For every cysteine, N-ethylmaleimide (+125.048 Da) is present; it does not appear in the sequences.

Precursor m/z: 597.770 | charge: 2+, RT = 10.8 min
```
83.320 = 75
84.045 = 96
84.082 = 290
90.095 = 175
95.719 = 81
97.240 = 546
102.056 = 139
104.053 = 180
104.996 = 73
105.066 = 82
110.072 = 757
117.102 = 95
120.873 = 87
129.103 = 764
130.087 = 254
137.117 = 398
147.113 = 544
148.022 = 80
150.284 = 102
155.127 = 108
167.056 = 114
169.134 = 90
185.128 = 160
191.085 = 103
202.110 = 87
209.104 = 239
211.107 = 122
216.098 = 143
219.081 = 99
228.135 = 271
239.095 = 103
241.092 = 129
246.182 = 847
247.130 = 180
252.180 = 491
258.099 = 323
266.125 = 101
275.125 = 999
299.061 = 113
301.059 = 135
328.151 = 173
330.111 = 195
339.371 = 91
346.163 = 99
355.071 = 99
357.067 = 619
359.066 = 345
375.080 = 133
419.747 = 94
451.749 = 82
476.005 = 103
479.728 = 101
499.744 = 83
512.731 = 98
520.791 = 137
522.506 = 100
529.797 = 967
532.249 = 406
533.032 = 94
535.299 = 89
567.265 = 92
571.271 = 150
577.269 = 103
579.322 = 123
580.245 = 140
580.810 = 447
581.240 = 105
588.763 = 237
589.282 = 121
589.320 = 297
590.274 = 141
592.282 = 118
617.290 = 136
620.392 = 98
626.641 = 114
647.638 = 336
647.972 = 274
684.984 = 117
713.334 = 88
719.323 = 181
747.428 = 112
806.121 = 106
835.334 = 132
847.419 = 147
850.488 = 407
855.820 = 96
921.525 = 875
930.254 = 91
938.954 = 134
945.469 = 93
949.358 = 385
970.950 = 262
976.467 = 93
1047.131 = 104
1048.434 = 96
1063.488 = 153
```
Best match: MSEKENDDVK - very strong
Modifications: none; Elemental formula: C47H79N13O21S; Calculated mass: 1193.5234 Da; Bond coverage: 7 of 9; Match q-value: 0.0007; Protein: Host cell factor (Hcf, Q9V4C8); Protein positions: 1101-1110; Taxon: Drosophila melanogaster; Measured neutral mass: 1193.525 Da; Order not fixed by the main ion series: N6-D8
Annotation: immonium E-H2O (84.045) | immonium K-NH3 (84.082) | immonium E (102.056) | immonium M (104.053) | y1-H2O (129.103) | y1-NH3 (130.087) | y1 (147.113) | a2 (191.085) | b2 (219.081) | y2 (246.182) | b3-H2O (330.111) | y8-H2O^2 (479.728) | y9^2 (532.249) | precursor-H2O^2 (588.763) | y5 (590.274) | y6 (719.323) | y7 (847.419) | b8 (949.358) | y8 (976.467) | b9 (1048.434) | y9 (1063.488)

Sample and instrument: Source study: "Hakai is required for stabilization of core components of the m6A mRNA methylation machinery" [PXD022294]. The sample was prepared from Drosophila melanogaster. Sample details: strain: S2R+; material: cells; silac mix: Hakai knockdown (heavy) vs lacZ control knockdown (light), forward. Enzymatic digestion was performed using trypsin. The fragmentation method was HCD, and the measurements were made on Q Exactive Plus.